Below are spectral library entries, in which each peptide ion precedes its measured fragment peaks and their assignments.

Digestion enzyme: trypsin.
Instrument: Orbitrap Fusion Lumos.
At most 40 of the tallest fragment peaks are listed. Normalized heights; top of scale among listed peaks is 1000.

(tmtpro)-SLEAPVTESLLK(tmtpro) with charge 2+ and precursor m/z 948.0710
BEGIN PEAKS
> 226.822 : 1000
> 230.170 : 98
> 233.180 : 77
> 305.215 : 120 [whole tag]
> 392.246 : 164 [b1]
> 420.242 : 156
> 451.320 : 379 [y1]
> 477.074 : 63
> 502.264 : 108
> 505.331 : 155 [b2]
> 533.324 : 221
> 534.329 : 221
> 564.405 : 139 [y2]
> 606.379 : 62 [a3]
> 619.419 : 69
> 634.372 : 307 [b3]
> 646.411 : 132
> 647.414 : 255
> 677.490 : 82 [y3]
> 705.410 : 410 [b4]
> 745.859 : 118
> 746.483 : 156
> 764.519 : 107 [y4]
> 827.390 : 70
> 860.506 : 99
> 861.508 : 648
> 901.529 : 90 [b6]
> 902.543 : 69
> 920.549 : 133
> 930.534 : 116
> 939.569 : 116
> 994.615 : 78 [y6]
> 1190.739 : 142 [y8]
> 1191.731 : 247
> 1262.772 : 81
> 1445.828 : 71
> 1504.903 : 71
> 1735.000 : 235
> 1739.008 : 131
> 1741.007 : 79
END PEAKS
How sure: 0.99

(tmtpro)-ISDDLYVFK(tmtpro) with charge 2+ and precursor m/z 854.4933
BEGIN PEAKS
> 226.810 : 146
> 226.826 : 1000
> 230.170 : 223
> 233.179 : 111
> 268.165 : 153
> 305.213 : 314 [whole tag]
> 388.286 : 101
> 390.304 : 230 [a1]
> 405.226 : 264
> 418.297 : 708 [b1]
> 449.164 : 121
> 451.319 : 576 [y1]
> 505.328 : 331 [b2]
> 523.341 : 185
> 598.387 : 753 [y2]
> 620.357 : 781 [b3]
> 667.322 : 208
> 668.325 : 732
> 697.457 : 387 [y3]
> 725.397 : 162
> 735.383 : 566 [b4]
> 753.390 : 195
> 826.469 : 112
> 838.443 : 213
> 848.470 : 214 [b5]
> 860.523 : 211 [y4]
> 973.604 : 286 [y5]
> 983.531 : 88 [a6]
> 1011.530 : 488 [b6]
> 1088.627 : 416 [y6]
> 1110.596 : 477 [b7]
> 1203.659 : 239 [y7]
> 1257.663 : 96 [b8]
> 1290.690 : 255 [y8]
> 1403.781 : 108
> 1535.831 : 91
> 1546.852 : 410
> 1547.840 : 592
> 1550.854 : 541
> 1552.860 : 377
END PEAKS
How sure: 0.99